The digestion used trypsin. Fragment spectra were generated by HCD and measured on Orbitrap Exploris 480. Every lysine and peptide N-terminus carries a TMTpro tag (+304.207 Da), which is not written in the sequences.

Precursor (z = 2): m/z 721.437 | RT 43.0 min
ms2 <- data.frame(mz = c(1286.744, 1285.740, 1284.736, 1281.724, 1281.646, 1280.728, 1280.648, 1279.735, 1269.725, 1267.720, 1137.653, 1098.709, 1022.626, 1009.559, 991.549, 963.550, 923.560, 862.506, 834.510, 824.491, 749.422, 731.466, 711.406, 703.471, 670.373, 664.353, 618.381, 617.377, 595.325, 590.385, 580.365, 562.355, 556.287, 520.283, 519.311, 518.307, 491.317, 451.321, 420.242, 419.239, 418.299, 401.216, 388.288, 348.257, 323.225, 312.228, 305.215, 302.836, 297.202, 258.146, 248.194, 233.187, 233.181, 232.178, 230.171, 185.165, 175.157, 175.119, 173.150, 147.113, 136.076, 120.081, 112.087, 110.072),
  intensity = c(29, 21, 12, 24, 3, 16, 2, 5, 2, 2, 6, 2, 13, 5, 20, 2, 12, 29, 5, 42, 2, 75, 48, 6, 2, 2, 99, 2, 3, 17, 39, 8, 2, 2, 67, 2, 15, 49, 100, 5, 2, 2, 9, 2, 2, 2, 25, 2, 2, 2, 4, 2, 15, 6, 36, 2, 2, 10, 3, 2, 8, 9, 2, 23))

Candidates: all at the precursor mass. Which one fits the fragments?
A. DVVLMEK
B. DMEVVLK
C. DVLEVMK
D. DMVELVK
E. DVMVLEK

A, i.e. DVVLMEK. b and y ions matched in the spectrum: 12 for A, 4 for B, 6 for C, 4 for D and 9 for E.

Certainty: confident, 99%
Interpreted peaks:
intact tag 305.215
int VVL 312.228
b(1) 420.242
y(1) 451.321
a(2) 491.317
b(2) 519.311
y(2)-18 562.355
y(2) 580.365
a(3) 590.385
b(3) 618.381
a(4) 703.471
y(3) 711.406
b(4) 731.466
y(4) 824.491
a(5) 834.510
b(5) 862.506
y(5) 923.560
a(6) 963.550
b(6) 991.549
y(6) 1022.626